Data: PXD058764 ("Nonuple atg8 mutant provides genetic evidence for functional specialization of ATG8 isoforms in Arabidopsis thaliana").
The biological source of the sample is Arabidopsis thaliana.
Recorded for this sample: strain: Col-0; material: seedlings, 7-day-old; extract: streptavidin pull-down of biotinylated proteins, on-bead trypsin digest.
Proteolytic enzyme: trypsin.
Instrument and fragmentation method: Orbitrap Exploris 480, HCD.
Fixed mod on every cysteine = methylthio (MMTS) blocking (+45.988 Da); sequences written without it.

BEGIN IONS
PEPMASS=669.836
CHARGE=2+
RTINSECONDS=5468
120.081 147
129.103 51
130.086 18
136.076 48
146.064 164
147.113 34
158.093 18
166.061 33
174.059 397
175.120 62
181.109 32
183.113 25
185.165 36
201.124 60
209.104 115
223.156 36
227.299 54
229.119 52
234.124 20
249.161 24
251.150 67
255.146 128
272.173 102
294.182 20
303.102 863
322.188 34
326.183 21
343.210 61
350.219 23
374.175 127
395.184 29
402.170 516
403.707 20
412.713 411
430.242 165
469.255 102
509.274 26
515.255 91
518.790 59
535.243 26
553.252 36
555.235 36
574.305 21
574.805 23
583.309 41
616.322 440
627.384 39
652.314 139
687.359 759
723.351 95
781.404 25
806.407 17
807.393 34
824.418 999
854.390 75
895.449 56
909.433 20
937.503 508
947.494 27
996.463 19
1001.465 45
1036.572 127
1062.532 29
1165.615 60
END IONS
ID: [Acetyl]-MEVIHAWSAPR, 99%
Modifications: acetylation on the N-terminus
Elemental formula: C60H91N17O16S
Neutral mass: 1337.657 Da
Ion assignments:
ion	m/z
y7	824.418
b2	303.102
y6	687.359
b3	402.170
y8	937.503
y5	616.322
y7++	412.713
b1	174.059
y4	430.242
a1	146.064
b5	652.314
y2-NH3	255.146
y9	1036.572
a3	374.175
int. HA	209.104
y2	272.173
y8++	469.255
b6	723.351
b4	515.255
int. IH	251.150
y1	175.120
y3	343.210
y10	1165.615
int. EV-CO	201.124
y9++	518.790
int. EV	229.119
y10++	583.309
int. IH-CO	223.156
y7-NH3	807.393
int. IHA	322.188
int. HA-CO	181.109
int. HAW	395.184
int. VIH	350.219
y10-H2O++ iso1	574.805
y10-H2O++	574.305
y3-NH3	326.183
y7-H2O++	403.707
b7	909.433
b8	996.463
y1-NH3	158.093
y7-H2O	806.407